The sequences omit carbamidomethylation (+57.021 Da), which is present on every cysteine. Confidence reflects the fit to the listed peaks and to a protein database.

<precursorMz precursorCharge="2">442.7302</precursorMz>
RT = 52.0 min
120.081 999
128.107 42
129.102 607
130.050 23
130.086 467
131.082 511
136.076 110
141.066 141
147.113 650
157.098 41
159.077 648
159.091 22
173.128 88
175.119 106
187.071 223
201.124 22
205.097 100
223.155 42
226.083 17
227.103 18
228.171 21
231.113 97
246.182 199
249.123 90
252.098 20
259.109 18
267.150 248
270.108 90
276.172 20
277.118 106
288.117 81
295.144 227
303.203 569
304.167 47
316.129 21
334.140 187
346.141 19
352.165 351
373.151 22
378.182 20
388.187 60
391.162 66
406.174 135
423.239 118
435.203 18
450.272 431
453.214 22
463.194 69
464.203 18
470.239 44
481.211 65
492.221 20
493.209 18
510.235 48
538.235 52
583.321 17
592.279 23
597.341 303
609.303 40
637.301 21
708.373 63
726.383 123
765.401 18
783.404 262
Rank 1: TGEFFGVK [0.99]
Chemical formula: C42H61N9O12
Monoisotopic mass: 883.4440 Da
Explained intensity: 84%
Taxon: Treponema denticola
Observed mass: 883.446 Da
Order taken from the database: none
Ion assignments:
  120.081 immonium F
  129.102 y1-H2O
  130.086 y1-NH3
  131.082 a2
  141.066 b2-H2O
  147.113 y1
  157.098 internal GV
  159.077 b2
  187.071 internal GE
  205.097 internal FG
  228.171 y2-H2O
  246.182 y2
  249.123 internal EF-CO
  259.109 internal EF-H2O
  267.150 internal FF-CO
  270.108 b3-H2O
  277.118 internal EF
  288.117 b3
  295.144 internal FF
  303.203 y3
  304.167 internal FGV
  316.129 internal GEF-H2O
  334.140 internal GEF
  352.165 internal FFG
  450.272 y4
  481.211 internal GEFF
  597.341 y5
  708.373 y6-H2O
  726.383 y6
  765.401 y7-H2O
  783.404 y7

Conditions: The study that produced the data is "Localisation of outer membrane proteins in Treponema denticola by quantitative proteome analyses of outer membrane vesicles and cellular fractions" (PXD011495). Material from Treponema denticola ATCC 35405 was analysed. Recorded for this sample: strain: ATCC 35405. The peptides come from proteins digested with trypsin. Mass spectrometer Q Exactive, fragmentation HCD.